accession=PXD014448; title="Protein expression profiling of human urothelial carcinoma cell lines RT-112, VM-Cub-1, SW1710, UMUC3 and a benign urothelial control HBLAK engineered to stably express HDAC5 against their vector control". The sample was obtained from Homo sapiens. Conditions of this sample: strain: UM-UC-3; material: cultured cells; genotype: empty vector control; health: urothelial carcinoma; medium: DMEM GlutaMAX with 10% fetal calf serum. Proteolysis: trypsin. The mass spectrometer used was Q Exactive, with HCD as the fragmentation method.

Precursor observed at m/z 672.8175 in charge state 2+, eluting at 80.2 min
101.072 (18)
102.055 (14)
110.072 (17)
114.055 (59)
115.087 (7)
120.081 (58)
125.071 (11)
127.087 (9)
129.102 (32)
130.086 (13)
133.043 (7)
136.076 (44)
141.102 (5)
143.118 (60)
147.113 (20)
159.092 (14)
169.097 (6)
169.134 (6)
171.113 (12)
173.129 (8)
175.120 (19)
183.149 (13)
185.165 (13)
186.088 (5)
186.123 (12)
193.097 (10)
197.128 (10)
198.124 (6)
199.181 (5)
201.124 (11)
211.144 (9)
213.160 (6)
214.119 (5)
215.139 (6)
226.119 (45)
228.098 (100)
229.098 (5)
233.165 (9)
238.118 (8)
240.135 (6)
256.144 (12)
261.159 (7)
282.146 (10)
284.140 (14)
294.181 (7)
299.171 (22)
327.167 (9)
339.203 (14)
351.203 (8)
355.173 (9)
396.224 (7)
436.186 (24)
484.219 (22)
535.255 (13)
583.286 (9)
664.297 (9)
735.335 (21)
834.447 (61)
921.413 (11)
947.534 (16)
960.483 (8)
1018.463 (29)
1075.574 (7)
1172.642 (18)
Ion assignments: 102.06 (immonium E), 114.06 (b1), 129.10 (y1-H2O), 130.09 (y1-NH3), 133.04 (immonium C(cam)), 147.11 (y1), 159.09 (immonium W), 228.10 (b2), 299.17 (a3), 327.17 (b3), 436.19 (y3), 484.22 (int. PWAE), 535.26 (y4), 583.29 (int. PWAEV), 664.30 (y5), 735.34 (y6), 921.41 (y7), 1018.46 (y8)
Hits:
  [+42.0106]-ANVPWAEVC[+57.0215]EK (firm)
Molecular formula: C59H89N15O19S
Calculated mass: 1343.6180 Da
Precursor error: +1.8 ppm
Explained intensity: 39%
Species: Homo sapiens
Precursor neutral mass: 1343.620 Da
Order not fixed by the main ion series: C9-E10